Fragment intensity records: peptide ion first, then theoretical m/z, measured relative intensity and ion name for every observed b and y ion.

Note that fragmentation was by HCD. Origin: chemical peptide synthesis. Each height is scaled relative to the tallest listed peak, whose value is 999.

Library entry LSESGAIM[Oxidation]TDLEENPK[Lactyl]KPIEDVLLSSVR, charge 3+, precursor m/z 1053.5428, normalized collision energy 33
(1767.001,49) [y15+]
(1652.958,135) [y14+]
(1355.789,180) [y12+]
(1251.144,116) [y21++]
(1227.694,999) [y11+]
(1177.626,102) [y20++]
(1127.102,43) [y19++]
(1069.589,94) [y18++]
(1017.557,101) [y9+]
(902.419,208) [b16++]
(888.515,67) [y8+]
(884.004,40) [y15++]
(826.983,123) [y14++]
(805.376,43) [b8+]
(773.488,162) [y7+]
(674.420,44) [y6+]
(561.336,52) [y5+]
(545.257,41) [b6+]
(448.251,68) [y4+]
(274.187,30) [y2+]
(201.123,105) [b2+]
(175.119,221) [y1+]

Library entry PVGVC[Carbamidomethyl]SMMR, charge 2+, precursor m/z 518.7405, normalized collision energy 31
(939.421,277) [y8+]
(840.352,999) [y7+]
(783.331,55) [y6+]
(684.263,212) [y5+]
(600.281,10) [b6+]
(524.232,121) [y4+]
(513.249,7) [b5+]
(437.200,41) [y3+]
(392.169,29) [y6++]
(353.218,45) [b4+]
(306.159,23) [y2+]
(254.150,146) [b3+]
(197.128,371) [b2+]
(175.119,367) [y1+]

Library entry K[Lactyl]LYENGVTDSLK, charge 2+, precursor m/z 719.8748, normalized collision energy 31
(1292.637,3) [b11+]
(1238.626,233) [y11+]
(1125.542,999) [y10+]
(1092.521,18) [b9+]
(962.479,375) [y9+]
(876.446,5) [b7+]
(833.436,318) [y8+]
(777.378,9) [b6+]
(662.372,68) [y6+]
(606.313,80) [b4+]
(563.304,243) [y5+]
(477.271,305) [b3+]
(462.256,118) [y4+]
(360.200,11) [y7++]
(347.229,167) [y3+]
(314.207,558) [b2+]
(260.197,52) [y2+]
(147.113,261) [y1+]

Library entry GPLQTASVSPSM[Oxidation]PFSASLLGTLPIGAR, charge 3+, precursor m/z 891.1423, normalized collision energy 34
(1499.858,39) [y15+]
(1255.737,39) [y13+]
(1168.705,28) [y12+]
(1097.668,120) [y11+]
(1025.526,29) [b11+]
(1010.636,87) [y10+]
(897.552,496) [y9+]
(841.441,69) [b9+]
(784.468,999) [y8+]
(754.409,61) [b8+]
(727.446,211) [y7+]
(655.341,19) [b7+]
(626.398,97) [y6+]
(568.309,77) [b6+]
(513.314,367) [y5+]
(416.262,24) [y4+]
(396.224,49) [b4+]
(303.178,43) [y3+]
(268.166,39) [b3+]
(175.119,149) [y1+]
(155.081,41) [b2+]

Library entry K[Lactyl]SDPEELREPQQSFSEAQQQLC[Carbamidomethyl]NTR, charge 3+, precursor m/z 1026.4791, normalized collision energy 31
(1959.893,5) [b16+]
(1830.850,11) [b15+]
(1743.818,59) [b14+]
(1509.718,54) [b12+]
(1381.659,16) [b11+]
(1338.128,4) [y22++]
(1264.599,40) [b21++]
(1253.601,21) [b10+]
(1247.580,20) [y10+]
(1208.057,35) [b20++]
(1156.548,112) [b9+]
(1144.027,93) [b19++]
(1118.537,35) [y9+]
(1079.998,95) [b18++]
(1027.505,999) [b8+]
(1025.966,12) [y17++]
(1015.969,78) [b17++]
(980.450,83) [b16++]
(961.445,5) [y16++]
(915.929,23) [b15++]
(912.918,6) [y15++]
(872.413,63) [b14++]
(871.404,21) [b7+]
(848.889,16) [y14++]
(798.879,133) [b13++]
(791.383,4) [y6+]
(758.320,85) [b6+]
(755.363,189) [b12++]
(691.333,35) [b11++]
(629.278,55) [b5+]
(627.304,18) [b10++]
(559.772,21) [y9++]
(514.256,15) [b8++]
(403.182,599) [b3+]
(390.210,165) [y3+]
(288.155,243) [b2+]
(276.167,122) [y2+]
(175.119,149) [y1+]